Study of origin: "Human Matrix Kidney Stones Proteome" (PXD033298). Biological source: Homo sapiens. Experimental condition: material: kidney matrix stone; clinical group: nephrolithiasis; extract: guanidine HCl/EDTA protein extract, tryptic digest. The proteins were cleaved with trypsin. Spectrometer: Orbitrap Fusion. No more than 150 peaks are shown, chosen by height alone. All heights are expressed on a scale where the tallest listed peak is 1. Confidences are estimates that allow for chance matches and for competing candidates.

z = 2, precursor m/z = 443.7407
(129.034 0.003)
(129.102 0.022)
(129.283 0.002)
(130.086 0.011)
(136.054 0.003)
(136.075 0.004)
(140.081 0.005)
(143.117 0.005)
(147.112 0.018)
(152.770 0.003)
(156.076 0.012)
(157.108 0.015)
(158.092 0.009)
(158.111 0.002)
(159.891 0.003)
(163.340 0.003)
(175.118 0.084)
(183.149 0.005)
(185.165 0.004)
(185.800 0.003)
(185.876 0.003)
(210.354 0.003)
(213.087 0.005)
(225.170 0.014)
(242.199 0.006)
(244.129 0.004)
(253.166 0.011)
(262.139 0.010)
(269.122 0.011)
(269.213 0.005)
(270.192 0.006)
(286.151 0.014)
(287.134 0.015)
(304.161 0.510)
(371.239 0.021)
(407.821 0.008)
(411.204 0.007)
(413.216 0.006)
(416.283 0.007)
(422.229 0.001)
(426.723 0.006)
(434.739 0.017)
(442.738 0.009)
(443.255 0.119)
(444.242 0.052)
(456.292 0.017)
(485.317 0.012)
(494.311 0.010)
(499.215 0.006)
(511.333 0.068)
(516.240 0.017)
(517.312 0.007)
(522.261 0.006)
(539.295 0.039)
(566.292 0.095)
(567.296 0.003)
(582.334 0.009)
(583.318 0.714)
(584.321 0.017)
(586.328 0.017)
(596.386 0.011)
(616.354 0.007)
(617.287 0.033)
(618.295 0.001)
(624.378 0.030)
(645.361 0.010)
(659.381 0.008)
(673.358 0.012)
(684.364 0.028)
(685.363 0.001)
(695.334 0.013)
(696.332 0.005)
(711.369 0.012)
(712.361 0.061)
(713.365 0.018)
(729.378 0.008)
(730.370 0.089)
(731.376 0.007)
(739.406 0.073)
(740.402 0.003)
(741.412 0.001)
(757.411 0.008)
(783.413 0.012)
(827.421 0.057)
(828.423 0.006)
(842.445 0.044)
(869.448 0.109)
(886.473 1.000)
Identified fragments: 175.118 = y1 +R | 304.161 = y2 +E | 516.240 = y4 +PD | 730.370 = y6 +TL | 371.239 = b3 +RTL | 583.318 = b5 +PD | 712.361 = b6 +E | 157.108 = y1-H2O | 158.092 = y1-NH3 | 286.151 = y2-H2O | 287.134 = y2-NH3 | 499.215 = y4-NH3 | 566.292 = b5-NH3 | 695.334 = b6-NH3 | 684.364 = a6 | 434.739 = p-H2O 2+ | 886.473 = p | 213.087 = int(PD) | 158.111 = y1-H2O isotope | 567.296 = b5-NH3 isotope | 584.321 = b5 isotope | 685.363 = a6 isotope | 696.332 = b6-NH3 isotope | 713.365 = b6 isotope | 731.376 = y6 isotope
ID: RTLPDER
Match probability: 75%